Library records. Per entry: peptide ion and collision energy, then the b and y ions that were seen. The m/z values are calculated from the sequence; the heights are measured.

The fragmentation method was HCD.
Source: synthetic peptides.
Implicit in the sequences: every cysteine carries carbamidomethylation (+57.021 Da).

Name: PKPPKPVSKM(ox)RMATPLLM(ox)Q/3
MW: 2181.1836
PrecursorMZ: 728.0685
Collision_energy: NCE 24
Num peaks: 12
147.076 85 y1
226.155 85 b2
294.112 100 y2
323.208 12 b3
407.196 23 y3
617.333 28 y5
676.348 22 y11²⁺
783.436 21 b14²⁺
888.505 19 b16²⁺
945.047 58 b17²⁺
979.025 68 y17²⁺
1018.565 26 b18²⁺

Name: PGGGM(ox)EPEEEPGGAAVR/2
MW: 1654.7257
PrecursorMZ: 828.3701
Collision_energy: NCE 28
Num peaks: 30
155.081 3 b2
175.119 9 y1
212.103 5 b3
269.124 7 b4
274.187 3 y2
345.224 5 y3
416.160 13 b5
416.262 2 y4
473.283 3 y5
530.305 3 y6
545.202 50 b6
556.273 6 y11²⁺
627.357 64 y7
642.255 3 b7
751.333 4 y15²⁺
756.400 20 y8
771.298 6 b8
779.844 7 y16²⁺
885.442 13 y9
900.340 8 b9
1014.485 6 y10
1029.383 21 b10
1111.538 100 y11
1240.580 15 y12
1311.516 2 b14
1387.616 2 y13
1444.637 2 y14
1481.621 2 b16
1501.659 2 y15
1558.680 2 y16

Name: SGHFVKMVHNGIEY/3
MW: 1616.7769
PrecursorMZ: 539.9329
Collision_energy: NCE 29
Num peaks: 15
145.061 1 b2
182.081 100 y1
282.120 26 b3
311.124 4 y2
429.188 17 b4
512.263 10 b9²⁺
528.257 16 b5
569.285 10 b10²⁺
597.795 65 b11²⁺
654.338 50 b12²⁺
656.352 3 b6
718.859 48 b13²⁺
787.392 2 b7
886.460 4 b8
1023.519 2 b9

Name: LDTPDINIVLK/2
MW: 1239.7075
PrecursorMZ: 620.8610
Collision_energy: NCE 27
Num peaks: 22
147.113 10 y1
229.118 74 b2
260.197 11 y2
330.166 32 b3
359.265 8 y3
407.755 1 y7²⁺
427.219 1 b4
456.282 100 y8²⁺
472.349 3 y4
506.806 84 y9²⁺
542.246 1 b5
586.392 9 y5
655.330 1 b6
699.476 10 y6
769.373 1 b7
814.503 13 y7
882.457 1 b8
911.556 72 y8
981.525 1 b9
1012.604 14 y9
1094.609 1 b10
1127.631 8 y10

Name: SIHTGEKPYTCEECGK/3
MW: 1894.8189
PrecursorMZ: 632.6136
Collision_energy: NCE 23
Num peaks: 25
147.113 3 y1
201.123 8 b2
204.134 4 y2
338.182 46 b3
364.165 6 y3
425.725 2 b8²⁺
439.230 17 b4
442.168 3 y7²⁺
507.256 9 b9²⁺
557.780 6 b10²⁺
572.226 19 y9²⁺
622.250 4 y5
625.294 9 b6
636.273 6 y10²⁺
700.795 5 y11²⁺
702.317 4 b12²⁺
729.305 46 y12²⁺
753.389 8 b7
766.838 7 b13²⁺
779.829 100 y13²⁺
782.281 10 y6
848.359 47 y14²⁺
883.328 10 y7
1046.392 3 y8
1143.445 9 y9

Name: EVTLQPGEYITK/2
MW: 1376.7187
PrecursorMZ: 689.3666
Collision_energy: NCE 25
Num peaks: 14
147.113 11 y1
229.118 11 b2
248.160 4 y2
330.166 15 b3
443.250 10 b4
468.245 3 y8²⁺
524.308 3 y4
571.309 9 b5
575.311 6 y10²⁺
710.372 3 y6
807.425 100 y7
935.483 18 y8
1048.567 9 y9
1149.615 11 y10

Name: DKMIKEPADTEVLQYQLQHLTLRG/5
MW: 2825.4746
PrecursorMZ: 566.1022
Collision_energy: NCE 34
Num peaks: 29
232.140 10 y2
244.129 29 b2
345.224 11 y3
348.711 30 y6²⁺
373.199 3 b6²⁺
375.170 23 b3
410.231 5 y10³⁺
412.741 9 y7²⁺
446.272 50 y4
457.244 6 b8²⁺
469.283 29 y8²⁺
488.254 31 b4
514.758 9 b9²⁺
533.312 32 y9²⁺
559.356 42 y5
565.282 19 b10²⁺
566.649 18 y14³⁺
614.844 100 y10²⁺
629.803 68 b11²⁺
678.873 32 y11²⁺
679.337 48 b12²⁺
696.415 63 y6
735.415 18 y12²⁺
824.474 29 y7
913.481 3 b8
937.558 24 y8
1028.508 4 b9
1065.616 6 y9
1258.598 5 b11

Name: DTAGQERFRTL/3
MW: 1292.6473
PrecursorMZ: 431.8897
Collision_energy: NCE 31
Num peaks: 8
132.102 4 y1
217.082 7 b2
233.150 3 y2
346.714 4 y5²⁺
503.775 63 y8²⁺
536.319 2 y4
539.294 100 y9²⁺
589.817 3 y10²⁺

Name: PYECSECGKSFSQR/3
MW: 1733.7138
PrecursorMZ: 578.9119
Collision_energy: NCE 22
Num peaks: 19
175.119 1 y1
261.123 16 b2
312.659 1 y5²⁺
390.166 8 b3
390.210 1 y3
405.217 2 y7²⁺
485.232 9 y8²⁺
537.278 3 y4
549.753 2 y9²⁺
550.197 3 b4
593.269 11 y10²⁺
599.729 1 b10²⁺
624.310 11 y5
673.285 27 y11²⁺
737.806 100 y12²⁺
766.271 4 b6
809.426 1 y7
819.338 57 y13²⁺
983.323 3 b8

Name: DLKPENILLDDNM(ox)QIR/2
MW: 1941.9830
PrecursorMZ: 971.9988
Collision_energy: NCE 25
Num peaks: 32
175.119 10 y1
229.118 3 b2
288.203 2 y2
357.213 16 b3
416.262 3 y3
454.266 2 b4
563.297 2 y4
583.309 8 b5
677.340 22 y5
697.352 4 b6
745.369 1 y12²⁺
792.367 22 y6
793.896 70 y13²⁺
810.436 18 b7
828.401 1 b14²⁺
857.943 51 y14²⁺
907.394 25 y7
914.485 91 y15²⁺
923.520 12 b8
1020.478 28 y8
1036.604 12 b9
1133.562 41 y9
1151.631 14 b10
1246.646 8 y10
1266.658 11 b11
1360.689 9 y11
1380.701 1 b12
1489.732 3 y12
1527.736 1 b13
1586.784 100 y13
1655.795 1 b14
1768.879 3 b15

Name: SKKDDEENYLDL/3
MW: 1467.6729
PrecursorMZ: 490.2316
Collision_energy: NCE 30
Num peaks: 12
132.102 100 y1
216.134 15 b2
247.129 81 y2
459.256 5 b4
473.709 44 b8²⁺
555.241 55 b9²⁺
611.783 7 b10²⁺
669.296 27 b11²⁺
703.326 6 b6
832.368 13 b7
946.411 26 b8
1109.475 18 b9

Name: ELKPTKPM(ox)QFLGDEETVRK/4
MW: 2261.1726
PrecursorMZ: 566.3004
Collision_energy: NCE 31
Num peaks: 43
147.113 8 y1
201.645 1 y3²⁺
243.134 7 b2
252.169 18 y4²⁺
303.214 10 y2
316.690 12 y5²⁺
371.229 3 b3
381.211 26 y6²⁺
402.282 25 y3
438.725 10 y7²⁺
467.235 12 y8²⁺
471.260 3 b8²⁺
501.262 4 b13³⁺
503.330 78 y4
522.592 12 y13³⁺
523.777 7 y9²⁺
535.289 4 b9²⁺
565.291 7 y14³⁺
569.329 1 b5
597.312 7 y10²⁺
598.973 4 y15³⁺
608.823 8 b10²⁺
631.324 100 y16³⁺
632.373 45 y5
661.341 4 y11²⁺
665.365 2 b11²⁺
674.023 13 y17³⁺
693.876 3 b12²⁺
697.424 1 b6
706.030 2 b18³⁺
734.859 3 y12²⁺
751.390 27 b13²⁺
761.415 20 y6
783.385 19 y13²⁺
815.911 5 b14²⁺
847.433 8 y14²⁺
876.442 9 y7
880.432 3 b15²⁺
897.956 5 y15²⁺
933.464 34 y8
946.483 4 y16²⁺
1046.548 6 y9
1193.616 2 y10